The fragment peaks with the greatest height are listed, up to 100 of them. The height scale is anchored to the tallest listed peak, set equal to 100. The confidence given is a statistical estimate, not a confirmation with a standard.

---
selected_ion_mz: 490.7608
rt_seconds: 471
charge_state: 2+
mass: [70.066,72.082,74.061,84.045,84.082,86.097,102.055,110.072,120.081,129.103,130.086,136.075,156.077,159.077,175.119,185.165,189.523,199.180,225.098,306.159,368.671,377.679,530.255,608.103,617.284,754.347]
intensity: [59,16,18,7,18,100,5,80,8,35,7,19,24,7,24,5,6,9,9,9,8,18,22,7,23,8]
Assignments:
86.097 → L/I immonium
110.072 → H immonium
70.066 → P immonium
175.119 → y1
617.284 → y5
530.255 → y4
377.679 → y6^2+
225.098 → internal-HS
199.180 → a2
754.347 → y6
368.671 → y6-H2O^2+
84.045 → E-H2O immonium
102.055 → E immonium
Leading candidate: LLHSPEER - 0.98
Elemental formula: C42H69N13O14 | Precursor mass error: -1.7 ppm | Backbone bonds with an ion: 4 of 7 | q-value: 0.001 | Source protein: Glycosyl transferase, group 1 (MXAN_5332, Q1D1J1) | Species: Myxococcus xanthus | Order taken from the database: P5-E7

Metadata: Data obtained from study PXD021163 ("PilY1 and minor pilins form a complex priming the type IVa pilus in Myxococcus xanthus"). The sample is from Myxococcus xanthus DK 1622. Recorded for this sample: strain: DK1622 derivative. The protease used was trypsin. Instrument used: Q Exactive.